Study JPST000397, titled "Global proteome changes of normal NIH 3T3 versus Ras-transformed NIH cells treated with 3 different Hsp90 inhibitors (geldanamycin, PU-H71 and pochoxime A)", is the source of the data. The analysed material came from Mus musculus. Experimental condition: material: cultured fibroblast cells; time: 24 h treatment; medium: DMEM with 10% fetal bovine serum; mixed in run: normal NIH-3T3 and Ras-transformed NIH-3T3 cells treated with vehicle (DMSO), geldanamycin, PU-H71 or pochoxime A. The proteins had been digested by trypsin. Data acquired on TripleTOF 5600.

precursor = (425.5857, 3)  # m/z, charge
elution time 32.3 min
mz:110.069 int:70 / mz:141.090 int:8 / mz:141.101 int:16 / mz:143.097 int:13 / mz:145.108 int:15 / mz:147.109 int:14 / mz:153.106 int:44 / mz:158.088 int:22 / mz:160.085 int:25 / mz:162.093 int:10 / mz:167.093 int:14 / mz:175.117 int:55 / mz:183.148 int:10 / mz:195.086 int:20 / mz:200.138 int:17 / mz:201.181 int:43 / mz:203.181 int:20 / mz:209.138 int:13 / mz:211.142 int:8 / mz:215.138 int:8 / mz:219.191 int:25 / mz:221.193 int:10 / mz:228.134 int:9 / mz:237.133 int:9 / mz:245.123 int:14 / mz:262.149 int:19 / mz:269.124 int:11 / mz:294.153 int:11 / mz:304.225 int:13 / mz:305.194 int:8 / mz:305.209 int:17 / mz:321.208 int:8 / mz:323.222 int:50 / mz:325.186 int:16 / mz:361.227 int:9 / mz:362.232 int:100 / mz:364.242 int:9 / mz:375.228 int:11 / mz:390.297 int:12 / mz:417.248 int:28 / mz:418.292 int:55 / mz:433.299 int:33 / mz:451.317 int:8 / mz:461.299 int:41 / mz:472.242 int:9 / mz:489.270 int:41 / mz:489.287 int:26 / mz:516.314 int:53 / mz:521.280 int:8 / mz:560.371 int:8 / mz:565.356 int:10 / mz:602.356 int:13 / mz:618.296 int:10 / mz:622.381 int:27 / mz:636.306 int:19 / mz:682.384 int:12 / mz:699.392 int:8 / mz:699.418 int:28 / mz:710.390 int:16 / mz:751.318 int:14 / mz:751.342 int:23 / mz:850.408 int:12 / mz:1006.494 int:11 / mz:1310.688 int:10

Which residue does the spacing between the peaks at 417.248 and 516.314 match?
The observed gap, 99.066, agrees with the residue mass of valine (V), 99.068.

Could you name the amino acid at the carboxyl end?
Residue: arginine (R).

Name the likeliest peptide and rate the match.
(itraq8)-LFGHVLER
Probability correct: 0.98

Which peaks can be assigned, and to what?
Imm-H 110.069
y1-NH3 158.088
y1 175.117
GHV internal 294.153
tag ion 305.209
a1 390.297
y3 417.248
b1 418.292
y4 516.314
b2 565.356
b3 622.381
y6 710.390

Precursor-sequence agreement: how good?
Referenced to the computed m/z of 425.5889, the error is -7.6 ppm.

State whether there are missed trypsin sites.
No missed cleavages.

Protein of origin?
Endoplasmic reticulum protein SC65 (P3h4, Q8K2B0), residues 111 to 118.

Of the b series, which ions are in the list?
b1, b2 and b3.